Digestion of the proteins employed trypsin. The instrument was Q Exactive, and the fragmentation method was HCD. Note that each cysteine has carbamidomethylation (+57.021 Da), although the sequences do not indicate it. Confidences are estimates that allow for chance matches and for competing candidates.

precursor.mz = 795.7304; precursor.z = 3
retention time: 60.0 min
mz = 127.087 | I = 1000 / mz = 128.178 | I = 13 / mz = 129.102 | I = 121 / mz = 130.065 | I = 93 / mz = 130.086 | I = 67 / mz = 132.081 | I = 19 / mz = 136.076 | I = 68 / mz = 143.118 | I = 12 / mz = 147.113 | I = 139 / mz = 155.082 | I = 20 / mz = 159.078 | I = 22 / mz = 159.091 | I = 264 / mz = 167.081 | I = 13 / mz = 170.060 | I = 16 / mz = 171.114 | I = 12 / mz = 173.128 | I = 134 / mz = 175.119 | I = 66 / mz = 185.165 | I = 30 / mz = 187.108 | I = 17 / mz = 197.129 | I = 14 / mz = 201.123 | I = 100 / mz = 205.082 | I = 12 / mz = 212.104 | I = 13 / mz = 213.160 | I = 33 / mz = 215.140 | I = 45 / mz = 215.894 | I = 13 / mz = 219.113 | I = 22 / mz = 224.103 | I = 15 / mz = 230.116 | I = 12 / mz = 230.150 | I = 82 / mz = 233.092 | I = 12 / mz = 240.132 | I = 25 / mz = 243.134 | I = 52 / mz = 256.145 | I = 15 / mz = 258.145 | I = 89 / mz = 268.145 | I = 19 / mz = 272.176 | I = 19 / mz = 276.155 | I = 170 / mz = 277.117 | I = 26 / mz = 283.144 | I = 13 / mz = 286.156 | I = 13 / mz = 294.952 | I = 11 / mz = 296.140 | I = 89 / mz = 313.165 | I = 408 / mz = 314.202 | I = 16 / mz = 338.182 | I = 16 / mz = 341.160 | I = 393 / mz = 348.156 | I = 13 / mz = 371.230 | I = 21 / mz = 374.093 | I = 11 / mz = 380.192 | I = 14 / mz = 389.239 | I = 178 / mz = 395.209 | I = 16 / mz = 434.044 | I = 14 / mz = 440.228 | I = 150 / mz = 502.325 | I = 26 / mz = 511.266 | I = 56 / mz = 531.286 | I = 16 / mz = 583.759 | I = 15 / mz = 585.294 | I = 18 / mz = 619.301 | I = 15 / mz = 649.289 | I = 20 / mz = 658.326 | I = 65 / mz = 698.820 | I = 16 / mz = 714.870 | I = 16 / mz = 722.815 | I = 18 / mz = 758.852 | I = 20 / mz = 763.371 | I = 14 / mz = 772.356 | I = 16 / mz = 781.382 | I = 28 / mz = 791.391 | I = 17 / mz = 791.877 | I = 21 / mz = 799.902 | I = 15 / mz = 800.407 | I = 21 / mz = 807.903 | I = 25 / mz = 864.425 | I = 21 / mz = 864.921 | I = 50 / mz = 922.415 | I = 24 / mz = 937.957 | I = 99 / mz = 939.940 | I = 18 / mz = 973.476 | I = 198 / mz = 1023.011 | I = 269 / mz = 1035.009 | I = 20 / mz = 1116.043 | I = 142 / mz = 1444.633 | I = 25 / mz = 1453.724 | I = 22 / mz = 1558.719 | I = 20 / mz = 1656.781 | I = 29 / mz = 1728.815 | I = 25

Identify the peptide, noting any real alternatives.
GPWVAFEQSNFRGEMFILEK - near certain, 99%

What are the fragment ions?
127.087: a2+
129.102: y1-H2O+
130.086: y1-NH3+
143.118: internal VA-CO
147.113: y1+
155.082: b2+
159.091: immonium W
171.114: internal VA
215.140: internal LE-CO
219.113: internal AF
243.134: internal LE
258.145: y2-H2O+
276.155: y2+
277.117: internal FE
286.156: internal WV
313.165: a3+
341.160: b3+
348.156: internal AFE
371.230: y3-H2O+
389.239: y3+
440.228: b4+
502.325: y4+
511.266: b5+
791.391: y13-NH3++
799.902: y13++
800.407: y13++ iso1
864.425: y14++
937.957: y15++
973.476: y16++
1023.011: y17++
1116.043: y18++
1453.724: y12-NH3+

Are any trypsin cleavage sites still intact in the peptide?
1 in total, after R12.

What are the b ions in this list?
b2, b3, b4 and b5.

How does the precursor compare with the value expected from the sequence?
Against the calculated m/z of 795.7281, the error is +2.9 ppm.

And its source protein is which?
Beta-crystallin B1 (CRYBB1, P53674), residues 99 to 118.